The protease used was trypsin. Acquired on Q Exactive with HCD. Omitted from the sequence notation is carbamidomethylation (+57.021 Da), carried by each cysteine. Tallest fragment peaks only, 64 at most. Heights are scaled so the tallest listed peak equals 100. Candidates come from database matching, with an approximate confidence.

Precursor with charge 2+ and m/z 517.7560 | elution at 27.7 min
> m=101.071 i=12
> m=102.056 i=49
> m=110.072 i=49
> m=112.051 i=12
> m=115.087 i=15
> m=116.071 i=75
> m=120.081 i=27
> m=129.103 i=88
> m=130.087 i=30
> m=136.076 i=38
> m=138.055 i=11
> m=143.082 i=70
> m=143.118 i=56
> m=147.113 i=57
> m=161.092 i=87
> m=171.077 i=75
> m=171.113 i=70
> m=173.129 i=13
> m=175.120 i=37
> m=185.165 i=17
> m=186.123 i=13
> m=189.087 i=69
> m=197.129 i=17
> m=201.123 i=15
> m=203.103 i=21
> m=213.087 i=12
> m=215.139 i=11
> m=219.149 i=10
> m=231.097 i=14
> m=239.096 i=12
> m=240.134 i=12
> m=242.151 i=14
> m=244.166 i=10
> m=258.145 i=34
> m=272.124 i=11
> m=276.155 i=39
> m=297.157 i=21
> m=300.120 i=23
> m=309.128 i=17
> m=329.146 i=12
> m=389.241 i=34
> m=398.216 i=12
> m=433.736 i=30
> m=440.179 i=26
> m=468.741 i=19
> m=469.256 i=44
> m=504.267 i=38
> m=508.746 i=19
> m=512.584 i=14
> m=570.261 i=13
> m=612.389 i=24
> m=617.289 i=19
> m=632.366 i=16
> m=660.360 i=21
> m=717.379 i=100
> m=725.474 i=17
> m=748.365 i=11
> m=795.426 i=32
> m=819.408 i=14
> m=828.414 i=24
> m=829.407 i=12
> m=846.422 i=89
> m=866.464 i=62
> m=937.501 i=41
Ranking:
- STEGGVDIEK 99%
Modifications: none | Chemical formula: C42H71N11O19 | Calculated monoisotopic mass: 1033.4928 Da | Mass error: +4.5 ppm | Bonds covered: 7 of 9 | Measured neutral mass: 1033.497 Da | Peptide ends: one end was not made by the enzyme
What each peak is: {"147.113": "y1", "276.155": "y2", "389.241": "y3", "504.267": "y4", "660.360": "y6", "717.379": "y7", "846.422": "y8", "189.087": "b2", "129.103": "y1-H2O", "130.087": "y1-NH3", "258.145": "y2-H2O", "828.414": "y8-H2O", "171.077": "b2-H2O", "300.120": "b3-H2O", "161.092": "a2", "508.746": "p-H2O 2+", "272.124": "internal GVD", "329.146": "internal GGVD", "102.056": "E immonium"}